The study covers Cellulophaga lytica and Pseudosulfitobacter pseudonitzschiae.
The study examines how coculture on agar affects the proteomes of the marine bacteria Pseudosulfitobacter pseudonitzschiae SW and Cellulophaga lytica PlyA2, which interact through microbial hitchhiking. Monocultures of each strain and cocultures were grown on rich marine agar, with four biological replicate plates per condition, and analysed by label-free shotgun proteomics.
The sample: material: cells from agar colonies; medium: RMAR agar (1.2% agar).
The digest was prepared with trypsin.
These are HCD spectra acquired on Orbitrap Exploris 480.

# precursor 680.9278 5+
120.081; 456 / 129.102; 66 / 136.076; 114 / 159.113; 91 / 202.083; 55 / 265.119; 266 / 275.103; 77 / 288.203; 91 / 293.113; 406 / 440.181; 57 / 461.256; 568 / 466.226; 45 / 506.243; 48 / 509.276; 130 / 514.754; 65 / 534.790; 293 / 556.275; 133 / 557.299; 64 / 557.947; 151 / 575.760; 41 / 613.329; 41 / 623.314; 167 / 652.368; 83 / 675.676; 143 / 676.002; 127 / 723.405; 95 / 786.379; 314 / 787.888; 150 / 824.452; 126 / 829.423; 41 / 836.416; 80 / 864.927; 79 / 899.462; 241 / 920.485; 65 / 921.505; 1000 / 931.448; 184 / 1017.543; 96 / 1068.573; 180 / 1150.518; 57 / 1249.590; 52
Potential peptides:
#1 SVTNREGGEGYVFFEGPPSANGMPGIHHVMAR - highly likely
Elemental formula: C148H222N44O45S2; Monoisotopic mass: 3399.5877 Da; Mass error: +4.4 ppm; Matched intensity: 25%; Source protein: Isoleucine--tRNA ligase (ileS, F0REU4); Residues: 31-62; Order not shown by the fragments: S1-Y11, F13-E15, P18-M23, G25-H27, H28-R32
Peak labels:
613.329,y5
920.485,y8
1017.543,y9
509.276,y9^2
787.888,y15^2
836.416,y16^2
557.947,y16^3
864.927,y17^2
1150.518,b11
575.760,b11^2
1249.590,b12
159.113,a2
120.081,immonium F
136.076,immonium Y
Further peaks fit a co-eluting peptide: SNTTSKPTNPLLYGYDIR/3 at m/z 680.69, with b2 202.083, y2 288.203, y5 623.314, y6 786.379, y7 899.462, b9 931.448